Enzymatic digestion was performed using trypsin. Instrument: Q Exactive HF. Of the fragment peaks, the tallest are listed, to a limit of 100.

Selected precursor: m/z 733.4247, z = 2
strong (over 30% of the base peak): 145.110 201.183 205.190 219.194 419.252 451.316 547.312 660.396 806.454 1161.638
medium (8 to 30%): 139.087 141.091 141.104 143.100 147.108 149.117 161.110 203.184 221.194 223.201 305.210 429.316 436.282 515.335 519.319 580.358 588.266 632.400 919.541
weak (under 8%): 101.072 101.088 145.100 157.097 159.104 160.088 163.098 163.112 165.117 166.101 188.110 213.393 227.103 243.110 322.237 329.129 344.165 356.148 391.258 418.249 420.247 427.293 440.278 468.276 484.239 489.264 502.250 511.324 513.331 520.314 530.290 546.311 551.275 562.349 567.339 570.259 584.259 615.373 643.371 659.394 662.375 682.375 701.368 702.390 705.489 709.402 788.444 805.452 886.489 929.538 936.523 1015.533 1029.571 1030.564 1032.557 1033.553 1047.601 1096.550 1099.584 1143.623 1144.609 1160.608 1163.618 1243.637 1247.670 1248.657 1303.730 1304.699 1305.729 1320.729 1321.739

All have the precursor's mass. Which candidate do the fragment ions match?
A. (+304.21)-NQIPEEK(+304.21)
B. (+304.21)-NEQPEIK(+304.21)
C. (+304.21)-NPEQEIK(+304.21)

Option: A; peptide: (+304.21)-NQIPEEK(+304.21). Count of matched b and y ions: 11 for A, 4 for B and 4 for C.

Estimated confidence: 99%
What each peak is:
- imm. Q, 101.072
- intact tag, 305.210
- a(1), 391.258
- b(1), 419.252
- y(1), 451.316
- a(2), 519.319
- b(2)-NH3, 530.290
- b(2), 547.312
- y(2)-H2O, 562.349
- y(2), 580.358
- a(3), 632.400
- b(3)-NH3, 643.371
- b(3), 660.396
- y(3), 709.402
- y(4)-H2O, 788.444
- y(4), 806.454
- b(5), 886.489
- y(5), 919.541
- b(6), 1015.533
- y(6)-NH3, 1030.564
- y(6), 1047.601